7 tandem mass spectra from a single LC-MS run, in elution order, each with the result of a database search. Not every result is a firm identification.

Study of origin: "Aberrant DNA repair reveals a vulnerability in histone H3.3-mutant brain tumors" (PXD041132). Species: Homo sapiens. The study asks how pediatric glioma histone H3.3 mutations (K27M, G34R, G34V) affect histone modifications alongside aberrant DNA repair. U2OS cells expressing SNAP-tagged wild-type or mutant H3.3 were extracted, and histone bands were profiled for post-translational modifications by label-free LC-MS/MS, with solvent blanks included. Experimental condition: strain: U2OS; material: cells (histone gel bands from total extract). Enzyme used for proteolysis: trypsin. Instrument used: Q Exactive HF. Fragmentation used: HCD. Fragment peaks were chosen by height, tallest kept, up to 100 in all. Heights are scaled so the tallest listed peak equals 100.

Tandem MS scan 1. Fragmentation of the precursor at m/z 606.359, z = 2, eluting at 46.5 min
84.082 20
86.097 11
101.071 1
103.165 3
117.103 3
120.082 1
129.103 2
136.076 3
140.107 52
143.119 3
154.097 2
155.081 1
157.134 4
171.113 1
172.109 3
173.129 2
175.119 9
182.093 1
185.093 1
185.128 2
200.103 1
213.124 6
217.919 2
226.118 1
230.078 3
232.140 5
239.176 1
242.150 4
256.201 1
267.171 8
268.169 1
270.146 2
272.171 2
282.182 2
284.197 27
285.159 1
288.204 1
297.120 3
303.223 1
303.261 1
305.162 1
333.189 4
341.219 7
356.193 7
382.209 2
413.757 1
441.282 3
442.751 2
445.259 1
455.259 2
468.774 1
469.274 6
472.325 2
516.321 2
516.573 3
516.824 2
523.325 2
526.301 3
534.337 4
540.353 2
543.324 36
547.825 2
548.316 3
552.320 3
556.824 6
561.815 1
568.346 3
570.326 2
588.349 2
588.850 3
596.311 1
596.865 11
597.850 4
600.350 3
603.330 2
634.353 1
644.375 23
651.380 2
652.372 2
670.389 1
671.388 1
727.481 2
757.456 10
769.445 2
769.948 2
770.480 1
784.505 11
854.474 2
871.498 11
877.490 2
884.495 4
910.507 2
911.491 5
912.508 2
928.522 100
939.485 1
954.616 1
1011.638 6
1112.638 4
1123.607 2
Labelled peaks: 175.12 = y1 +R; 232.14 = y2 +G; 333.19 = y3 +T; 543.32 = y5 +PL; 644.38 = y6 +T; 757.46 = y7 +L; 871.50 = y8 +N; 928.52 = y9 +G; 1112.64 = y10 +K(+56.03); 556.82 = y10²⁺; 284.20 = b2 +VK(+56.03); 341.22 = b3 +G; 455.26 = b4 +N; 568.35 = b5 +L; 526.30 = y5-NH3; 854.47 = y8-NH3; 910.51 = y9-H2O; 911.49 = y9-NH3; 547.83 = y10-H2O²⁺; 548.32 = y10-NH3²⁺; 267.17 = b2-NH3; 651.38 = b6-H2O; 652.37 = b6-NH3; 256.20 = a2; 540.35 = a5; 597.85 = parent-NH3²⁺; 242.15 = internal-K(+56.03)G; 356.19 = internal-K(+56.03)GN; 469.27 = internal-K(+56.03)GNL; 86.10 = imm(L/I)
Proposed peptide: VK(+56.03)GNLTPLTGR (0.90)
Formula: C53H94N16O16
Observed mass: 1210.703 Da
Residues whose order the peaks leave open: P7-L8

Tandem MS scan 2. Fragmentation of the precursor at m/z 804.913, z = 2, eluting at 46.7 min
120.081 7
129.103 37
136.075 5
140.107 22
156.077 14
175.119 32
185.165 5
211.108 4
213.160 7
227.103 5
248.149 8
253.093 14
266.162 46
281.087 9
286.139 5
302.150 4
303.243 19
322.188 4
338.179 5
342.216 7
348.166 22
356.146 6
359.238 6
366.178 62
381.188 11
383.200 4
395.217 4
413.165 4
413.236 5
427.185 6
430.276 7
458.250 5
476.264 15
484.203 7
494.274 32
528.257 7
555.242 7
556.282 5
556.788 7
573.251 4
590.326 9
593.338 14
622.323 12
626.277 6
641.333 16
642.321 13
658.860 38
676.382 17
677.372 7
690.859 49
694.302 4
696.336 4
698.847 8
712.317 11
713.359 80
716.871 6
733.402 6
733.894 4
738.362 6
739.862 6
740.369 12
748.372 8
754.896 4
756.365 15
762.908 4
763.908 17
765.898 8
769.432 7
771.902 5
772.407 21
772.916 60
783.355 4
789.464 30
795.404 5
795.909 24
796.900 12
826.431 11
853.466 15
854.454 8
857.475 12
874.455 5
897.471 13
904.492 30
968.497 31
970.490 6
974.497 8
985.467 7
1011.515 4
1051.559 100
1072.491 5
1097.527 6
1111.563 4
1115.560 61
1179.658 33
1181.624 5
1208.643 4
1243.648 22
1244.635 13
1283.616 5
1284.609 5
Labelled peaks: 175.12 = y1 +R; 359.24 = y2 +K(+56.03); 430.28 = y3 +A; 593.34 = y4 +Y; 740.37 = y5 +M(+15.99); 853.47 = y6 +L; 968.50 = y7 +D; 1115.56 = y8 +F; 1243.65 = y9 +K; 622.32 = y9²⁺; 690.86 = y10²⁺ +H; 748.37 = y11²⁺ +D; 366.18 = b3 +LDH; 494.27 = b4 +K; 641.33 = b5 +F; 756.37 = b6 +D; 342.22 = y2-NH3; 676.38 = y5-CH4SO; 789.46 = y6-CH4SO; 904.49 = y7-CH4SO; 1051.56 = y8-CH4SO; 1097.53 = y8-H2O; 1179.66 = y9-CH4SO; 590.33 = y9-CH4SO²⁺; 658.86 = y10-CH4SO²⁺; 739.86 = y11-NH3²⁺; 211.11 = b2-H2O; 348.17 = b3-H2O; 476.26 = b4-H2O; 738.36 = b6-H2O; 338.18 = a3; 772.92 = parent-CH4SO²⁺; 795.91 = parent-H2O²⁺; 381.19 = internal-DHK; 528.26 = internal-DHKF; 120.08 = imm(F); 136.08 = imm(Y)
Proposed peptide: LDHKFDLM(+15.99)YAK(+56.03)R (0.90)
Formula: C73H113N19O20S
Observed mass: 1607.811 Da
Residues whose order the peaks leave open: none

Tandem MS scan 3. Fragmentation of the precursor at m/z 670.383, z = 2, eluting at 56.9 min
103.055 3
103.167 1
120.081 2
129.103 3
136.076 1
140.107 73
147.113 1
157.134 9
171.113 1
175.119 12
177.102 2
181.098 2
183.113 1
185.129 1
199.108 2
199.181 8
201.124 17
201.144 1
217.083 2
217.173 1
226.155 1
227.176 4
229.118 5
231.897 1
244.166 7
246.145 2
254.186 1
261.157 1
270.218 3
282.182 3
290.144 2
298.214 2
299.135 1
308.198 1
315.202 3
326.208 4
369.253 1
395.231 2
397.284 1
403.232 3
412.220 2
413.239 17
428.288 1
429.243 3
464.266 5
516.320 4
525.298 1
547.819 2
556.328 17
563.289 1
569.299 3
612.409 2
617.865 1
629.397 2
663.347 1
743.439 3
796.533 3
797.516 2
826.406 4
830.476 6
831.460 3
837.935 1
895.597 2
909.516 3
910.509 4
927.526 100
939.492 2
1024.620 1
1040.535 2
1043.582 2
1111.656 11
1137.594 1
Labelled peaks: 175.12 = y1 +R; 290.14 = y2 +D; 403.23 = y3 +L; 516.32 = y4 +L; 629.40 = y5 +I; 315.20 = y5²⁺; 743.44 = y6 +N; 830.48 = y7 +S; 927.53 = y8 +P; 464.27 = y8²⁺; 1111.66 = y9 +K(+56.03); 556.33 = y9²⁺; 229.12 = b2 +DI; 413.24 = b3 +K(+56.03); 909.52 = y8-H2O; 910.51 = y8-NH3; 547.82 = y9-NH3²⁺; 395.23 = b3-H2O; 201.12 = a2; 199.18 = internal-IL-CO; 227.18 = internal-IL; 254.19 = internal-K(+56.03)P-CO; 270.22 = internal-IK(+56.03)-CO; 282.18 = internal-K(+56.03)P; 298.21 = internal-IK(+56.03); 299.14 = internal-PSN; 412.22 = internal-PSNI
Proposed peptide: DIK(+56.03)PSNILLDR (0.90)
Formula: C59H102N16O19
Observed mass: 1338.751 Da
Residues whose order the peaks leave open: D1-I2

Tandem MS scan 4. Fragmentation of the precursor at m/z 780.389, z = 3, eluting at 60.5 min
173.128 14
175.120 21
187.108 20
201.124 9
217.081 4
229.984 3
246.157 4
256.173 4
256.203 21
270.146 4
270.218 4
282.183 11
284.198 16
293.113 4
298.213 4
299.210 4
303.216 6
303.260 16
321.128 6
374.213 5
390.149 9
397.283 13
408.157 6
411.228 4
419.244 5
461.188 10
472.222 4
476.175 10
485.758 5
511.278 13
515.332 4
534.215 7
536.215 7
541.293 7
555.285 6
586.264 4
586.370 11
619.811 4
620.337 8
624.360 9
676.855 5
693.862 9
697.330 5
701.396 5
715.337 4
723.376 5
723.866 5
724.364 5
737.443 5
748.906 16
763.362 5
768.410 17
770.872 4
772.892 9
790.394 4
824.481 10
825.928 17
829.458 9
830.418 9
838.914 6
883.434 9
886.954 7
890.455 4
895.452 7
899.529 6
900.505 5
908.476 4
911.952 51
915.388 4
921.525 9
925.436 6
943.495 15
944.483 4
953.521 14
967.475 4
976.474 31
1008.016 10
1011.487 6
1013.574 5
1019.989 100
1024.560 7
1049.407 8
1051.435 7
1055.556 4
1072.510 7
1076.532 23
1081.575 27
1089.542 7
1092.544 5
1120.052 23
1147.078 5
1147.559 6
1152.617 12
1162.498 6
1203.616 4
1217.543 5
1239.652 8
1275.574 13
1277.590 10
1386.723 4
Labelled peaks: 175.12 = y1 +R; 419.24 = y3 +PF; 790.39 = y6 +AWN; 555.29 = y8²⁺ +YR; 619.81 = y9²⁺ +E; 768.41 = y11²⁺ +K(+56.03)I; 825.93 = y12²⁺ +D; 883.43 = y13²⁺ +D; 911.95 = y14²⁺ +G; 976.47 = y15²⁺ +E; 1019.99 = y16²⁺ +S; 1076.53 = y17²⁺ +I; 1120.05 = y18²⁺ +S; 187.11 = b2 +VS; 1092.54 = y8-NH3; 967.48 = y15-H2O²⁺; 1011.49 = y16-NH3²⁺; 282.18 = b3-H2O
Proposed peptide: VSISEGDDK(+56.03)IEYRAWNPFR via the M+1 peak (0.90)
Formula: C105H156N28O33
Observed mass: 2338.145 Da (M+1 peak)
Residues whose order the peaks leave open: K9-I10, Y12-R13, A14-N16, P17-F18

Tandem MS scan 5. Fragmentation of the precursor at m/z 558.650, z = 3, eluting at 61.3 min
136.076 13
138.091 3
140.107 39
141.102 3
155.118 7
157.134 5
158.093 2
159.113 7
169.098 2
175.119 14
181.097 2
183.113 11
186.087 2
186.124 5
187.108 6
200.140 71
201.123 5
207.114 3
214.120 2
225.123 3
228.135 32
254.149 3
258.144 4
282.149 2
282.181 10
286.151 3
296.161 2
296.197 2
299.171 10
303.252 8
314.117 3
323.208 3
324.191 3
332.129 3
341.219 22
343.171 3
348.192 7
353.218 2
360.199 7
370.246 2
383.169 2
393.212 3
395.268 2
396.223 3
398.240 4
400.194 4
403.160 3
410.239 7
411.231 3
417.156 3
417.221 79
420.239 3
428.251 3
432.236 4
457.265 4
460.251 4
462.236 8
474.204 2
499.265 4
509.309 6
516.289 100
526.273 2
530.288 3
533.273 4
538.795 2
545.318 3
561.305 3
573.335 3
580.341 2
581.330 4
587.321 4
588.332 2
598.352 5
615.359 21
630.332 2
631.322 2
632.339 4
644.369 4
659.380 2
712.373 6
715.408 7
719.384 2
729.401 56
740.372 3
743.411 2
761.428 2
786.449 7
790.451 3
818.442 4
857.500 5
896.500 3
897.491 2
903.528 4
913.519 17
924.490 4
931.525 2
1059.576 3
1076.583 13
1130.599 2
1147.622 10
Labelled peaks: 175.12 = y1 +R; 360.20 = y3 +GQ; 417.22 = y4 +G; 516.29 = y5 +V; 615.36 = y6 +V; 729.40 = y7 +N; 913.52 = y8 +K(+56.03); 457.27 = y8²⁺; 1076.58 = y9 +Y; 538.80 = y9²⁺; 1147.62 = y10 +A; 228.14 = b2 +NL; 341.22 = b3 +L; 428.25 = b4 +S; 598.35 = b6 +VA; 761.43 = b7 +Y; 1059.58 = b9 +K(+56.03)N; 158.09 = y1-NH3; 286.15 = y2-NH3; 343.17 = y3-NH3; 400.19 = y4-NH3; 499.27 = y5-NH3; 712.37 = y7-NH3; 896.50 = y8-NH3; 1130.60 = y10-NH3; 323.21 = b3-H2O; 324.19 = b3-NH3; 410.24 = b4-H2O; 509.31 = b5-H2O; 580.34 = b6-H2O; 581.33 = b6-NH3; 743.41 = b7-H2O; 200.14 = a2; 159.11 = internal-SV-CO; 169.10 = internal-SV-H2O; 183.11 = internal-LS-H2O; 186.09 = internal-GQ; 186.12 = internal-NV-CO; 187.11 = internal-SV; 201.12 = internal-LS; 214.12 = internal-NV; 258.14 = internal-SVA; 299.17 = internal-K(+56.03)N; 348.19 = internal-YK(+56.03); 398.24 = internal-K(+56.03)NV; 462.24 = internal-YK(+56.03)N; 533.27 = internal-AYK(+56.03)N; 561.31 = internal-YK(+56.03)NV; 136.08 = imm(Y)
Proposed peptide: NLLSVAYK(+56.03)NVVGGQR (0.90)
Formula: C74H124N22O22
Observed mass: 1672.928 Da
Residues whose order the peaks leave open: N1-L2, G13-Q14

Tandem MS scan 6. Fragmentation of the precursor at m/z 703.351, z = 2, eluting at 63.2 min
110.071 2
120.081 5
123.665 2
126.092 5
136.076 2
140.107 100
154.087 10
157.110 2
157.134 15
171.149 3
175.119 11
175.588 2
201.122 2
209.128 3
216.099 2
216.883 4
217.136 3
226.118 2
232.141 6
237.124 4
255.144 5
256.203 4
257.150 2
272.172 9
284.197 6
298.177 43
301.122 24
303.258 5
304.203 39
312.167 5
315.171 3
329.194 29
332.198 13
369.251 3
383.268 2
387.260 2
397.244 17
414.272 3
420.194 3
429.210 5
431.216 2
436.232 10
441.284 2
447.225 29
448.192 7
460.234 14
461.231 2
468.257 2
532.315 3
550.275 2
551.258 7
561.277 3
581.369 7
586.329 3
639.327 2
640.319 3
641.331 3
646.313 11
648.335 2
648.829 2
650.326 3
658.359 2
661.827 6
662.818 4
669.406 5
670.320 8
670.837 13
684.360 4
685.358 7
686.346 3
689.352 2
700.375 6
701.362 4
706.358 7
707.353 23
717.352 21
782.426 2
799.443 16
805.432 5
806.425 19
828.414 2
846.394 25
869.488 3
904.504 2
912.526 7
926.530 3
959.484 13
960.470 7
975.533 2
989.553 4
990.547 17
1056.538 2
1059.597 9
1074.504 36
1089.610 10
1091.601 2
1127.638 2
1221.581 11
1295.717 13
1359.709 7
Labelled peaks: 175.12 = y1 +R; 232.14 = y2 +G; 329.19 = y3 +P; 460.23 = y4 +M; 646.31 = y5 +W; 717.35 = y6 +A; 846.39 = y7 +E; 959.48 = y8 +I; 1074.50 = y9 +D; 1221.58 = y10 +F; 332.20 = b2 +K(+56.03)F; 447.23 = b3 +D; 689.35 = b5 +IE; 157.11 = y1-H2O; 312.17 = y3-NH3; 315.17 = b2-NH3; 429.21 = b3-H2O; 157.13 = a1; 304.20 = a2; 120.08 = imm(F)
Proposed peptide: K(+56.03)FDIEAWMPGR (0.90)
Formula: C65H96N16O17S
Observed mass: 1404.687 Da
Residues whose order the peaks leave open: none

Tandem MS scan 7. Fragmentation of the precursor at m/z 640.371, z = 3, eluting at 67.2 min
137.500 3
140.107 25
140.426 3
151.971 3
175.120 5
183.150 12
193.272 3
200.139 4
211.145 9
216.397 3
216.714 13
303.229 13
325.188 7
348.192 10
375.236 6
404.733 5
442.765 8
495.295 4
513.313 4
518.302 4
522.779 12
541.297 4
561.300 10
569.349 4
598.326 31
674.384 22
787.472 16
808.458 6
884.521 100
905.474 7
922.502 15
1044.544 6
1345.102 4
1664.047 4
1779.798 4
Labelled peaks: 175.12 = y1 +R; 375.24 = y3 +VT; 561.30 = y5 +AD; 674.38 = y6 +L; 787.47 = y7 +L; 884.52 = y8 +P; 442.77 = y8²⁺; 541.30 = b5; 598.33 = b6 +G; 348.19 = b7²⁺ +P; 808.46 = b8 +L; 404.73 = b8²⁺; 922.50 = b9 +N; 518.30 = b10²⁺ +I; 905.47 = b9-NH3; 183.15 = internal-PL-CO; 211.15 = internal-PL; 325.19 = internal-PLN
Proposed peptide: (+56.03)-KEGGLGPLNIPLLADVTR (0.70); or K(+56.03)EGGLGPLNIPLLADVTR (0.10); or none of these (0.20)
Observed mass: 1918.091 Da